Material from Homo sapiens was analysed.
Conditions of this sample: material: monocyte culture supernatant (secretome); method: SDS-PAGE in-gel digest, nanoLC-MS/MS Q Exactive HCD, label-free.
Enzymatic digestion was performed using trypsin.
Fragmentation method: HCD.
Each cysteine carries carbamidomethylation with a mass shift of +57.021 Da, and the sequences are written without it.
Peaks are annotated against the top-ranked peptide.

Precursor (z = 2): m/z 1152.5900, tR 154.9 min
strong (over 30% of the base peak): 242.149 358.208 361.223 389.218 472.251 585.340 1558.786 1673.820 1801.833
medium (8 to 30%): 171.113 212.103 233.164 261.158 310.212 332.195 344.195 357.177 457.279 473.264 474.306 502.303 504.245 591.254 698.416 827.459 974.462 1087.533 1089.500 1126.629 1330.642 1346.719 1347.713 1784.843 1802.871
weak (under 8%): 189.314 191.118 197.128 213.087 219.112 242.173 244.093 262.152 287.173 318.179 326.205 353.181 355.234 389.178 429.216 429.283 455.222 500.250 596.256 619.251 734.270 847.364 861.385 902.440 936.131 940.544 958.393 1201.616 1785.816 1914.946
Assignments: 242.149: b3, 1558.786: y13, 389.218: b4, 358.208: y3, 361.223: a4, 472.251: y4, 585.340: y5, 1673.820: y14, 171.113: b2, 474.306: a5, 357.177: internal IQD, 827.459: y7, 1784.843: y15-NH3, 1126.629: y9, 1347.713: y11 iso1, 502.303: b5, 261.158: y2, 332.195: internal LAF, 698.416: y6, 504.245: internal FIQD, 1346.719: y11, 212.103: internal NP, 619.251: internal PDGYW, 940.544: y8, 1914.946: y16, 219.112: internal AF, 244.093: internal QD, 455.222: y4-NH3, 191.118: internal AF-CO, 429.216: internal WIE, 213.087: internal DP
Peptide: GLAFIQDPDGYWIEILNPNK as its M+1 isotope - 0.90
Formula: C108H159N25O31 | Intensity explained: 71% | Bonds covered: 15 of 19 | Protein match: Lactoylglutathione lyase (GLO1, Q04760) | Residues: 160-179 | Order not fixed by the main ion series: G1-L2, P8-D9, G10-Y11, N19-K20